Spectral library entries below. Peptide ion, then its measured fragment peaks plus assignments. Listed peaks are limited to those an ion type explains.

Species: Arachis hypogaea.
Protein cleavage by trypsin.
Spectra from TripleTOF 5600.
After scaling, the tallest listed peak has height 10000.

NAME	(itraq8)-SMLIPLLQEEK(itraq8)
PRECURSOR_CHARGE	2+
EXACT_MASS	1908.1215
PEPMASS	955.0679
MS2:
305.212/4854 tag ion
392.243/3326 b1
451.306/3594 y1
495.288/1494 a2
523.280/4828 b2
580.357/2113 y2
608.375/2421 a3
636.363/6973 b3
710.367/1588 internal PLLQEE
749.441/10000 b4
837.459/2024 y4
950.552/1748 y5
1160.684/6254 y7
1273.755/1750 y8
Confidence: high

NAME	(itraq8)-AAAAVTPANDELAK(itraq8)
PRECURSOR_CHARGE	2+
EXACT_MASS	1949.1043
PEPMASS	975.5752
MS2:
305.214/1534 tag ion
376.251/10000 b1
447.286/4518 b2
451.327/3567 y1
518.330/4111 b3
589.366/1428 b4
635.439/1941 y3
688.427/6678 b5
771.458/2403 b6-H2O
789.479/7885 b6
879.509/2621 y5
1161.620/5695 y8
1186.634/1895 b10
1361.774/3834 y10
1432.782/1889 y11
Confidence: high

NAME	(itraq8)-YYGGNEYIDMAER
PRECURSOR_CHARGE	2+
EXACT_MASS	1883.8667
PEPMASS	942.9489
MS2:
175.118/2557 y1
375.201/951 y3
468.280/8235 b1
506.238/10000 y4
621.269/1182 y5
631.327/1539 b2
688.358/849 b3
897.398/1384 y7
934.426/1277 precursor-NH3++
988.454/1753 b6
1140.503/957 y9
1197.523/1157 y10
1254.543/2935 y11
1399.605/1248 y12-H2O
1417.595/6981 y12
Confidence: high

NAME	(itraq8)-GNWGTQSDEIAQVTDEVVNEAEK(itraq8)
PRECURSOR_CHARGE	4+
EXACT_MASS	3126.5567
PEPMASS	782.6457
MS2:
305.209/6261 tag ion
362.232/4666 b1
451.327/10000 y1
476.275/9451 b2
562.356/5895 y2-H2O
580.357/9483 y2
651.390/6583 y3
662.357/6905 b3
719.383/5605 b4
802.427/5477 b5-H2O
876.463/5362 y5-H2O
894.484/8134 y5
948.487/6002 b6
1150.532/5080 b8
1279.583/8767 b9
Confidence: high